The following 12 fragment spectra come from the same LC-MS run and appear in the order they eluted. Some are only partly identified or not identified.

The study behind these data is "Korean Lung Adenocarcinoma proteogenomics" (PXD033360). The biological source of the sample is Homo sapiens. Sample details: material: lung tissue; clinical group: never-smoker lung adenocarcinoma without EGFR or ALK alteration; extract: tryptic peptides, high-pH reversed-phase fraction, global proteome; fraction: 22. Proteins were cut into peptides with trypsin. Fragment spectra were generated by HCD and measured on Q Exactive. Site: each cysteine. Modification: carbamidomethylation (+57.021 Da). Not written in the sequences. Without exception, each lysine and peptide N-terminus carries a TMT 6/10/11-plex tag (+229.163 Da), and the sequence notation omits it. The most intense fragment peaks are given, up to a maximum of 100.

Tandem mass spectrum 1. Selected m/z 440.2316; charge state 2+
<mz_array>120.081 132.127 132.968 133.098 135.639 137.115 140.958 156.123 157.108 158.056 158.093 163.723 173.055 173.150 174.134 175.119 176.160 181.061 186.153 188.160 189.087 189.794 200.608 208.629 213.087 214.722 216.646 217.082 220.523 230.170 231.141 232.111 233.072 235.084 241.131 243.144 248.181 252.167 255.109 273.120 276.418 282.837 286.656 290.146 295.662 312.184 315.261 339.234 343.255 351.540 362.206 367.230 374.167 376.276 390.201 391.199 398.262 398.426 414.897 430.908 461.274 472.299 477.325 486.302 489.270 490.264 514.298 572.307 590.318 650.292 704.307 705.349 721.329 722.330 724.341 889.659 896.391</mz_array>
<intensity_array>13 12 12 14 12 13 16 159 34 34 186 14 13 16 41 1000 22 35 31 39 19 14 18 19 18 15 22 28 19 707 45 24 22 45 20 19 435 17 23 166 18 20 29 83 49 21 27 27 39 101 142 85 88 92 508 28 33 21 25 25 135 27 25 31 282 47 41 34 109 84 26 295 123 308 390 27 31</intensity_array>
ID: not identified

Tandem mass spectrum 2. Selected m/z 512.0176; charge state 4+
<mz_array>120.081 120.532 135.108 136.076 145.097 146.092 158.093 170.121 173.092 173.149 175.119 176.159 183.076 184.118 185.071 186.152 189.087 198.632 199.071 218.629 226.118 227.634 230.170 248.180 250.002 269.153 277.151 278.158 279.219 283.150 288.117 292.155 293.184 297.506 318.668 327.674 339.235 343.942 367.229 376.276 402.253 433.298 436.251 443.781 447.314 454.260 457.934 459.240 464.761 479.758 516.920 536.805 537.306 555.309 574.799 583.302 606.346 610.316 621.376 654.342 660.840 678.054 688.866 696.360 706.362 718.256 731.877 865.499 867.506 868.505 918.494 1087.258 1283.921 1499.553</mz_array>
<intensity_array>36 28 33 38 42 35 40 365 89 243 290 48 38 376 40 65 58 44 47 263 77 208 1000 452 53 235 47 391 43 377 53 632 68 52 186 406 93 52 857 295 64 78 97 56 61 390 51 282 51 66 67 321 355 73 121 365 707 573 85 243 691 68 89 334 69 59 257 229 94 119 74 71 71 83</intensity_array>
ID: not identified

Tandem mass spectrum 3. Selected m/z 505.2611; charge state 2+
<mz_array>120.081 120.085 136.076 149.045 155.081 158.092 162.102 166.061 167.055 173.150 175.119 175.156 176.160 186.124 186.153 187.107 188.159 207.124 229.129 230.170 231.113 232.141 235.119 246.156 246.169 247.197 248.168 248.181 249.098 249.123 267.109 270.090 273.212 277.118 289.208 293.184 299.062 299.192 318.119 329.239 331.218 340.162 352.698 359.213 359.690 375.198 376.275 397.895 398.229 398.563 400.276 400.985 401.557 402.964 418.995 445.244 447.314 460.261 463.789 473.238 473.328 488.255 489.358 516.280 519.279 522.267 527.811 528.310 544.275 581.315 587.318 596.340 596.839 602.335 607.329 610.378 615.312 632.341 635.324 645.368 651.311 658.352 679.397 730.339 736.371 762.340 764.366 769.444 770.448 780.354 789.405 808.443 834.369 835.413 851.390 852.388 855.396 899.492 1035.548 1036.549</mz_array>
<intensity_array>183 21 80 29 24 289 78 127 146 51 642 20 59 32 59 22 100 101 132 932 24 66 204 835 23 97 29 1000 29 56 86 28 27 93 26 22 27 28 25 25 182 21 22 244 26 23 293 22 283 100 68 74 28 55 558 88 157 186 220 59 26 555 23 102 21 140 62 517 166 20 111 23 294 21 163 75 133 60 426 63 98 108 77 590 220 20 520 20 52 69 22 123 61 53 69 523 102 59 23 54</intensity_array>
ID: unknown

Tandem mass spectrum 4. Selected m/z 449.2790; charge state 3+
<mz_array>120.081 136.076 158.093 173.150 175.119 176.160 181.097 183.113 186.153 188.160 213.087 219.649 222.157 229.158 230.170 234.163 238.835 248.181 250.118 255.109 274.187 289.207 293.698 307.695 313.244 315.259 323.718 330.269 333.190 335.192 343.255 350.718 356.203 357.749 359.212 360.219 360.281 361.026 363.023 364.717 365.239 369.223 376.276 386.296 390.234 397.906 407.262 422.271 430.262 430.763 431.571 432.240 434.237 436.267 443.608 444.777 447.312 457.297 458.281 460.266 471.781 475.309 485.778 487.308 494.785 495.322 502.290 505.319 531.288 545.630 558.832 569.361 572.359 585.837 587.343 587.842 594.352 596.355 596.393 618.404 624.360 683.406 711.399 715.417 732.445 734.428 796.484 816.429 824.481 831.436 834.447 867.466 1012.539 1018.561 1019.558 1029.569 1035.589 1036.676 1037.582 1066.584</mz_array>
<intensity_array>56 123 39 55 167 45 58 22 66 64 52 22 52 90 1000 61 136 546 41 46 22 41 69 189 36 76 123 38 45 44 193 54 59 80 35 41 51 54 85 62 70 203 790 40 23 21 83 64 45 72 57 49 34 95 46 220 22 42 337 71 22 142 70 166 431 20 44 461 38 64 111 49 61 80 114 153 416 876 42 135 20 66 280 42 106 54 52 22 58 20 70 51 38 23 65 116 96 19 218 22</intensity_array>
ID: DLRDIGAK
Assignment confidence: 25%
Not ruled out: LDRERAK (5%)
Peak labels under the best match: 230.170 (whole tag); 376.276 (y1); 458.281 (b2); 711.399 (b4-H2O); 444.777 (y6++); 307.695 (b3++); 487.308 (y3-NH3); 732.445 (y5); 436.267 (y6-NH3++); 485.778 (b7++); 356.203 (b4-H2O++); 824.481 (b5-H2O); 715.417 (y5-NH3); 447.312 (y2)

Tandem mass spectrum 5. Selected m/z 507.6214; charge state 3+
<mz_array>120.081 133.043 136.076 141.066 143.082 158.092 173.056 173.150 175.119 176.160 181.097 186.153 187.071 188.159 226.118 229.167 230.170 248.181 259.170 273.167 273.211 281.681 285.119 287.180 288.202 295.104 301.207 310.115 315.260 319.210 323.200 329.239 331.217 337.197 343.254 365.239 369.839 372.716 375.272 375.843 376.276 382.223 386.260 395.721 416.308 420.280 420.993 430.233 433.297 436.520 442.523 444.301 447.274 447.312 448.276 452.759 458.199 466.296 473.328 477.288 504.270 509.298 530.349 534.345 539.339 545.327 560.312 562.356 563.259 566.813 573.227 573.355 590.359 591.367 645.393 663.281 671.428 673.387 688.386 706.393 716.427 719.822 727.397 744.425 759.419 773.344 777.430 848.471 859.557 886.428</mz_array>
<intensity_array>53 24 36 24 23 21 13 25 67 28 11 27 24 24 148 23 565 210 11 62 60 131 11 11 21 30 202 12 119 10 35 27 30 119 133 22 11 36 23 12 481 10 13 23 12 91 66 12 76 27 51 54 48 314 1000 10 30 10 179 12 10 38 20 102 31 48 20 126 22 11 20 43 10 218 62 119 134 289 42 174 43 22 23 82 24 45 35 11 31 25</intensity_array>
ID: unknown

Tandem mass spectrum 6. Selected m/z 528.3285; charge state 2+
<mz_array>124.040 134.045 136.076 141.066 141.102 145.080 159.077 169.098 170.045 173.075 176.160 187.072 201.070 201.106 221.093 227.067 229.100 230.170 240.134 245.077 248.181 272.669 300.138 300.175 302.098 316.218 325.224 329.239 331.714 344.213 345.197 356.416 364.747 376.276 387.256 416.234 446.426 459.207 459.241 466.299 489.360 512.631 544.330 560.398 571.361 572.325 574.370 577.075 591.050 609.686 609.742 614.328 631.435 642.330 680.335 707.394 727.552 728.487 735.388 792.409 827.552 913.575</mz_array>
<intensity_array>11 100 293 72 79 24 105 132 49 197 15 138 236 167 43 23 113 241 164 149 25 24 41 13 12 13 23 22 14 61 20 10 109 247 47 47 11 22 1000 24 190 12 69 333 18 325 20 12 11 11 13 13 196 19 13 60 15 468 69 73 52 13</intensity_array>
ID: unknown

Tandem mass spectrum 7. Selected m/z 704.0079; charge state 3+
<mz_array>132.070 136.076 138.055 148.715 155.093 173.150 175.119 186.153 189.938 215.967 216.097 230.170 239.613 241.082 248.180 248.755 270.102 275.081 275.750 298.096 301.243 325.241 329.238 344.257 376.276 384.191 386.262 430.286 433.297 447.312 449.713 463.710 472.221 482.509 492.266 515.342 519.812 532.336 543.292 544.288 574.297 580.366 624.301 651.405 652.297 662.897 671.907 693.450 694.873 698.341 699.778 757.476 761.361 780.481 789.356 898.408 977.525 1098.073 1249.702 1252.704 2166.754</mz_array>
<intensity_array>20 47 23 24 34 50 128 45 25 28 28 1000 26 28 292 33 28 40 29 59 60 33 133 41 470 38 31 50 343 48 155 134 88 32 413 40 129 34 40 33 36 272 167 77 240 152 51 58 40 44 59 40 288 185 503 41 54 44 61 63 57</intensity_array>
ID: unknown

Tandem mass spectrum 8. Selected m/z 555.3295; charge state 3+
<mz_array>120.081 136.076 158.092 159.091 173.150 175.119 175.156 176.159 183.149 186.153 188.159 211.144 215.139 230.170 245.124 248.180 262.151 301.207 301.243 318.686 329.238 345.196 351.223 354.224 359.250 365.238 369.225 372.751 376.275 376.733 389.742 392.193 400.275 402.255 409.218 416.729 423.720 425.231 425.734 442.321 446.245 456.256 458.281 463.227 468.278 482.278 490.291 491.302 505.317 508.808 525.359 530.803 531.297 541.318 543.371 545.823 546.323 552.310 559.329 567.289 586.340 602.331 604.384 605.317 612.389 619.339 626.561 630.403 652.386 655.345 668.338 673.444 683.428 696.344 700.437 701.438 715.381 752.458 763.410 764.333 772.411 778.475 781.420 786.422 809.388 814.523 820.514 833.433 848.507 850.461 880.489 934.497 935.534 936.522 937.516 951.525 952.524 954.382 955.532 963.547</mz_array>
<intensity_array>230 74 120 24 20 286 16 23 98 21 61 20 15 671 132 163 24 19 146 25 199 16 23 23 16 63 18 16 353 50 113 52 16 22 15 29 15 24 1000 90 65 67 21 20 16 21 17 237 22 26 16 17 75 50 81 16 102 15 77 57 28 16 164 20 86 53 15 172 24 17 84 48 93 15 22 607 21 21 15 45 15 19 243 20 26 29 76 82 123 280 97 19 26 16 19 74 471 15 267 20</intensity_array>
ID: M(+15.99)GYPRLPVEK
Assignment confidence: 35%
Peak labels: 230.170 (whole tag); 701.438 (y4); 376.275 (y1); 604.384 (y3); 683.428 (y4-H2O); 136.076 (Y immonium); 814.523 (y5); 351.223 (y4++); 505.317 (y2); 359.250 (y1-NH3)

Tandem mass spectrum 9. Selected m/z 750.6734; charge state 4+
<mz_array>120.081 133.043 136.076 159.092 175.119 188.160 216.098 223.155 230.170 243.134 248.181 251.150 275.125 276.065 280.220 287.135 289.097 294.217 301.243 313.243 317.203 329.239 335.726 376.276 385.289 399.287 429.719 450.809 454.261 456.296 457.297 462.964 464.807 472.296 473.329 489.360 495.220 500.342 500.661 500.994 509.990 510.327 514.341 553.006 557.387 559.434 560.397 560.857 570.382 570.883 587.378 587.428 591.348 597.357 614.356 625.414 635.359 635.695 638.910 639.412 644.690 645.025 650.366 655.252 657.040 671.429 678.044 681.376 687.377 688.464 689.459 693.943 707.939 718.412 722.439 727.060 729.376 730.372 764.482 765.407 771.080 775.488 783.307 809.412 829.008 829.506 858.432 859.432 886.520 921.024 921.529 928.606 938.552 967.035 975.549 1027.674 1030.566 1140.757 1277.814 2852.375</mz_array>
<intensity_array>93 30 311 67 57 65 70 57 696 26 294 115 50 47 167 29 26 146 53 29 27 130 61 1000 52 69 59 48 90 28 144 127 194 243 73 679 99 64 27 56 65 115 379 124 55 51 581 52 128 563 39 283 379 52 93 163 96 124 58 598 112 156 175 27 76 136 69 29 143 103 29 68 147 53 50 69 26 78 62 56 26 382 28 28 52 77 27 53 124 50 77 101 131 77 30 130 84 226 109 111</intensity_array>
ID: unknown

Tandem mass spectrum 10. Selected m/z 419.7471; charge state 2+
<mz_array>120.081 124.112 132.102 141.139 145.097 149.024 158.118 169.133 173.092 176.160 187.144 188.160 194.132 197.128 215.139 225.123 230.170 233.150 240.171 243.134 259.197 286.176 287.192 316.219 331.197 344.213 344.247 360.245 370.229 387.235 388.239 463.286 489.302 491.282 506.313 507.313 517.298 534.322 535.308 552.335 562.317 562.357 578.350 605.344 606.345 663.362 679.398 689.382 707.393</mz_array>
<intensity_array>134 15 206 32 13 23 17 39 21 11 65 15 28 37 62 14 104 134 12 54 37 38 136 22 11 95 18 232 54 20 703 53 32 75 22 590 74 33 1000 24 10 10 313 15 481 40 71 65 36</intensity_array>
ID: unassigned

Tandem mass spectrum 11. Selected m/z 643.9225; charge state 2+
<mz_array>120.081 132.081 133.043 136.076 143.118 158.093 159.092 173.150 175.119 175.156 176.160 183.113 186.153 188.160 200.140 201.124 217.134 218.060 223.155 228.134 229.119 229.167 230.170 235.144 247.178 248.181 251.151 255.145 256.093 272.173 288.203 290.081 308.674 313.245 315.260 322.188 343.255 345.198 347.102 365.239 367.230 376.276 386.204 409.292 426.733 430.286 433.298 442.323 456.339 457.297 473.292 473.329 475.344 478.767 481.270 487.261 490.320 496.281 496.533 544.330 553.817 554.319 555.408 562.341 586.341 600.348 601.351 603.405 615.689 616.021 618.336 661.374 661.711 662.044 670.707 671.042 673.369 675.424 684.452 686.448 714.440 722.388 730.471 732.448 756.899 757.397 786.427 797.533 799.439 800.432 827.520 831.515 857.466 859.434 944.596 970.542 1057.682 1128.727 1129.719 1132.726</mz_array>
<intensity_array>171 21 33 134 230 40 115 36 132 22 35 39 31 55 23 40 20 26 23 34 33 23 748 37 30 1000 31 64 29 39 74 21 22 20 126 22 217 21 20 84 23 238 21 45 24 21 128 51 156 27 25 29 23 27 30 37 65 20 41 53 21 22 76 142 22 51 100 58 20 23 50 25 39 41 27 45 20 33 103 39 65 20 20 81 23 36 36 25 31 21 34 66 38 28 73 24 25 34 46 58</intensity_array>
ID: ILVEINK
Assignment confidence: 55%
Not ruled out: LLVELNK (30%)
Peak labels under the best match: 230.170 (whole tag); 376.276 (y1); 343.255 (b1); 456.339 (b2); 315.260 (a1); 684.452 (b4); 732.448 (y4); 555.408 (b3); 944.596 (y6); 831.515 (y5); 490.320 (y2); 714.440 (y4-H2O); 603.405 (y3); 797.533 (b5); 473.292 (y2-NH3)

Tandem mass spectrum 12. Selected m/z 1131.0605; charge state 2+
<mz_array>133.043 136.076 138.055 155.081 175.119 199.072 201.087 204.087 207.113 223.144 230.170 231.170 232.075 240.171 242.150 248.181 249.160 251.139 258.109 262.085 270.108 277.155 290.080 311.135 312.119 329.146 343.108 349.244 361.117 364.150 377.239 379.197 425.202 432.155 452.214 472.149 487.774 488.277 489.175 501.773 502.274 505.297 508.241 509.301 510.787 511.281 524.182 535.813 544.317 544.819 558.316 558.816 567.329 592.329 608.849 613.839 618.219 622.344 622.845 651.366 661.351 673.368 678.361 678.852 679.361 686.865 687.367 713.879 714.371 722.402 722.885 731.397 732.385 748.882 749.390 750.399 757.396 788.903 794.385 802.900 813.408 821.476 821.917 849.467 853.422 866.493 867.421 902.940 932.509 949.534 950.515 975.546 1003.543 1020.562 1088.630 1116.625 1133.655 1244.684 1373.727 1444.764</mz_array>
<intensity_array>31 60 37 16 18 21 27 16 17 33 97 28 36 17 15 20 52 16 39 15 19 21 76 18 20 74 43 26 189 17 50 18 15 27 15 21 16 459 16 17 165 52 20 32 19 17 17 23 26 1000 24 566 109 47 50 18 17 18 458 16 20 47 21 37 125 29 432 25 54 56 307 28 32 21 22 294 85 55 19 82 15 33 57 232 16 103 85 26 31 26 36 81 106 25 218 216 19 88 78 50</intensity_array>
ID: unidentified